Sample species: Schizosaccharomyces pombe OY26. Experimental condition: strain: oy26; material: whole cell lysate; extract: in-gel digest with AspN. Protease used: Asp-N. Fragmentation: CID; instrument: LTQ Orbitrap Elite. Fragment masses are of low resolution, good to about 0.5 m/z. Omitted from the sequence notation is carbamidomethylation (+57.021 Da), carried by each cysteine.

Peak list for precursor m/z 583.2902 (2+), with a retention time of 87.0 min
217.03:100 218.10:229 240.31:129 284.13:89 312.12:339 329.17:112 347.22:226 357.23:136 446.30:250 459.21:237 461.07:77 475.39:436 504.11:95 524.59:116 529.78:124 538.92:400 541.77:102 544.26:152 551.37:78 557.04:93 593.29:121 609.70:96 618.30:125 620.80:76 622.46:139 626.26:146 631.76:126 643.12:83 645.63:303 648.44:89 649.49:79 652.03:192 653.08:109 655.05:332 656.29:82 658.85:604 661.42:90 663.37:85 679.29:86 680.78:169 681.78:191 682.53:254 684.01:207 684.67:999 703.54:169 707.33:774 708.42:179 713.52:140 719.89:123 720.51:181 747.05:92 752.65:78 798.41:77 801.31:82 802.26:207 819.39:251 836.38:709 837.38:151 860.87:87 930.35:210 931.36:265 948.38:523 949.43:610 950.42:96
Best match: DTLENFVEKA
Estimated confidence: high
Other contenders: none in contention
Calculated monoisotopic mass: 1164.5663 Da
Backbone bonds with an ion: 8 of 9
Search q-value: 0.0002
Neutral mass: 1164.566 Da
Ion assignments: 217.03 b2 | 218.10 y2 | 312.12 b3-H2O | 329.17 y3-H2O | 347.22 y3 | 446.30 y4 | 459.21 b4 | 475.39 y8 2+ | 538.92 b9 2+ | 593.29 y5 | 707.33 y6 | 708.42 y6 iso1 | 801.31 b7-H2O | 819.39 b7 | 836.38 y7 | 837.38 y7 iso1 | 930.35 b8-H2O | 931.36 b8-NH3 | 948.38 b8 | 949.43 y8 | 950.42 y8 iso1